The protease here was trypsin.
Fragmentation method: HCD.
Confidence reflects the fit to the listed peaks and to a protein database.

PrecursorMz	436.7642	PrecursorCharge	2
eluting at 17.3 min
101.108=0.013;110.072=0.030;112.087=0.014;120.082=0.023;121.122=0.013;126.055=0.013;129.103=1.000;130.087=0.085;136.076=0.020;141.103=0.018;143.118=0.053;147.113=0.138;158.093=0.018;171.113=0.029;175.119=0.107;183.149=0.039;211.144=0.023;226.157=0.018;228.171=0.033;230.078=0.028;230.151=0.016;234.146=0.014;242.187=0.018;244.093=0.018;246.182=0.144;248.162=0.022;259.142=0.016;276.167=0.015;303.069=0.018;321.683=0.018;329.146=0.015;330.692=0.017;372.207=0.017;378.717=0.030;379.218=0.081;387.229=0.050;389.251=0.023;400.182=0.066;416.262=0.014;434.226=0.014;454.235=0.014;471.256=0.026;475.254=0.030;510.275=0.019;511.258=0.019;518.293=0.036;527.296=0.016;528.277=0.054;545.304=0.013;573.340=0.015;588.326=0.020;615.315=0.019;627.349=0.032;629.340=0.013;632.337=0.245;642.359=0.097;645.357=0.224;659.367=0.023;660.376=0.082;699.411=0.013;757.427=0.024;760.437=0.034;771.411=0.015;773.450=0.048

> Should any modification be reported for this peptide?
No modifications to list.

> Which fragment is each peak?
y1 147.113; y2 246.182; y4 475.254; y6 645.357; y7 773.450; y7++ 387.229; b2 228.171; b6 627.349; y1-H2O 129.103; y1-NH3 130.087; y7-NH3++ 378.717; b2-NH3 211.144; int(NDV) 329.146; int(GIND) 400.182; K immonium 101.108

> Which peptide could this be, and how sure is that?
VKGINDVK
Assignment confidence: 0.99

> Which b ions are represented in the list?
b2 and b6.